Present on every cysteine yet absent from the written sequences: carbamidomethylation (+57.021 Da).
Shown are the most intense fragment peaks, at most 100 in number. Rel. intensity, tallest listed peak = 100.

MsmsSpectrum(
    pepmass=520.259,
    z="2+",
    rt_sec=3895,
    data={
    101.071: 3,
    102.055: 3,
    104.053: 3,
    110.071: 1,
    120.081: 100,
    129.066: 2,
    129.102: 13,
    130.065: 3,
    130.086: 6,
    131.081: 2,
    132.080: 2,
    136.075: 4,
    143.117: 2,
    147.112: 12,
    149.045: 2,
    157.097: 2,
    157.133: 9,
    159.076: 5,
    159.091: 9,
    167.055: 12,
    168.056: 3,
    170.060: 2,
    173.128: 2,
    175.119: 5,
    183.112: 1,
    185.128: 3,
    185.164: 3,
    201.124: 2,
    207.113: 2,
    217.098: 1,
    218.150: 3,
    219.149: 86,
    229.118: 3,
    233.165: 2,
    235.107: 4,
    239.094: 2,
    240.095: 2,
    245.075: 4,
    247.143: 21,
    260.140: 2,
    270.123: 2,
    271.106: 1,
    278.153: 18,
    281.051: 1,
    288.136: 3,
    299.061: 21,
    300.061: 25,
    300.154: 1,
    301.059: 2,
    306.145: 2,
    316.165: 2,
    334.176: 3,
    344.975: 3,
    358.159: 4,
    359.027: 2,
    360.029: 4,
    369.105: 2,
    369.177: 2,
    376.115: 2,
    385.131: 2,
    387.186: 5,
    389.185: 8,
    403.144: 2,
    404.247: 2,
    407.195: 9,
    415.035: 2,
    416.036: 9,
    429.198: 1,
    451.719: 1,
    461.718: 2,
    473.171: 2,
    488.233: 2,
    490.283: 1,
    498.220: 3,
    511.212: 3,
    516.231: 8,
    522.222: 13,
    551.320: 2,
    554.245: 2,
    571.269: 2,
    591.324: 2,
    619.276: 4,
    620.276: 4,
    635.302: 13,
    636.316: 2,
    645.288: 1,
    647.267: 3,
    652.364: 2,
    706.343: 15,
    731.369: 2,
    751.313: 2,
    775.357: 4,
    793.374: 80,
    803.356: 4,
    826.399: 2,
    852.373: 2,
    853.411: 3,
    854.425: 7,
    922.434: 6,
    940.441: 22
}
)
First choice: VFSALDEMK - 99%
Elemental formula: C46H74N10O15S | Monoisotopic mass: 1038.5056 Da | Explained intensity: 70% | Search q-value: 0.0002 | Residues whose order the peaks leave open: none
Annotation: y1 = 147.11, y2 = 278.15, y3 = 407.20, y4 = 522.22, y5 = 635.30, y6 = 706.34, y7 = 793.37, y8 = 940.44, b2 = 247.14, b3 = 334.18, y1-18 = 129.10, y1-17 = 130.09, y2-18 = 260.14, y3-18 = 389.19, y7-18 = 775.36, y8-18 = 922.43, y8-18^2 = 461.72, b3-18 = 316.17, a2 = 219.15, int SA-28 = 131.08, int AL-28 = 157.13, int SA = 159.08, int AL = 185.13, int LD-28 = 201.12, int FS-28 = 207.11, int FS-18 = 217.10, int LD = 229.12, int FS = 235.11, int DE = 245.08, int FSA-18 = 288.14, int ALD = 300.15, int FSA = 306.15, int LDE = 358.16, int DEM = 376.12, int SALD = 387.19, int ALDE = 429.20, Imm-E = 102.06, Imm-M = 104.05, Imm-F = 120.08

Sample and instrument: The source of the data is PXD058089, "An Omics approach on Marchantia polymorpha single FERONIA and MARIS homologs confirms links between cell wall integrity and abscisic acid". Species of origin: Marchantia polymorpha. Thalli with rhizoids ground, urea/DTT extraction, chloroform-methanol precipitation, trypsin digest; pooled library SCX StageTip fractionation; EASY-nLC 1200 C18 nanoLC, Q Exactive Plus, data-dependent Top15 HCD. Conditions of this sample: run type: fraction series; material: thallus with rhizoids; pooled conditions: Tak-1, Tak-2, Mpfer-1, Mpmri-1; extract: strong cation exchange fractionation; fraction: SCX fraction 7. Digest: trypsin. Precursors were fragmented using HCD; instrument: Q Exactive Plus.